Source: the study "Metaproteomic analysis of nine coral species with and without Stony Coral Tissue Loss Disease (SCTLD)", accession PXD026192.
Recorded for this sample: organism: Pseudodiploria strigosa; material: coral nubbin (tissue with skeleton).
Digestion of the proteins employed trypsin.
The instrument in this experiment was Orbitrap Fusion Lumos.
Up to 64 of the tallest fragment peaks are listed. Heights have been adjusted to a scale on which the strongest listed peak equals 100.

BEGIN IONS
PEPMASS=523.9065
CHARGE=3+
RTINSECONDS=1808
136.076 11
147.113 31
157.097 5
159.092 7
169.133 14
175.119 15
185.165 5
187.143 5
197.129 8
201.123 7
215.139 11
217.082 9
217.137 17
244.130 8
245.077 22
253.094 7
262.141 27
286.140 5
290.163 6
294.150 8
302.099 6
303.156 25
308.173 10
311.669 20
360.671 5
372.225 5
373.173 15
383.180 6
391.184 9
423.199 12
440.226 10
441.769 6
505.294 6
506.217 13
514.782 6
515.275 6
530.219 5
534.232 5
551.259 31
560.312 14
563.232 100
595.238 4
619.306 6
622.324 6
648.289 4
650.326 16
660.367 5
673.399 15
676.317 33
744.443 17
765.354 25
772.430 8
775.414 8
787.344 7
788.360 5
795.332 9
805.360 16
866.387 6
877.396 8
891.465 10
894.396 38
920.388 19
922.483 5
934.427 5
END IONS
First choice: GLHDQVDELGN(deam)EDK
Certainty: 98%
Formula: C64H100N18O28
Calculated mass: 1568.6954 Da
Backbone bonds with an ion: 10 of 13
Observed mass: 1568.698 Da
Order not fixed by the main ion series: G1-H3, G10-N11
Annotated peaks: 147.113 -> y1, 217.082 -> int(DE-CO), 244.130 -> y2-H2O, 245.077 -> int(DE), 253.094 -> int(HD), 262.141 -> y2, 286.140 -> int(LGN(deam)), 290.163 -> b3-H2O, 302.099 -> int(GN(deam)E), 308.173 -> b3, 373.173 -> y3-H2O, 383.180 -> b7++, 391.184 -> y3, 423.199 -> b4, 534.232 -> b5-NH3, 551.259 -> b5, 563.232 -> y5, 650.326 -> b6, 676.317 -> y6, 765.354 -> b7, 787.344 -> y7-H2O, 805.360 -> y7, 894.396 -> b8, 920.388 -> y8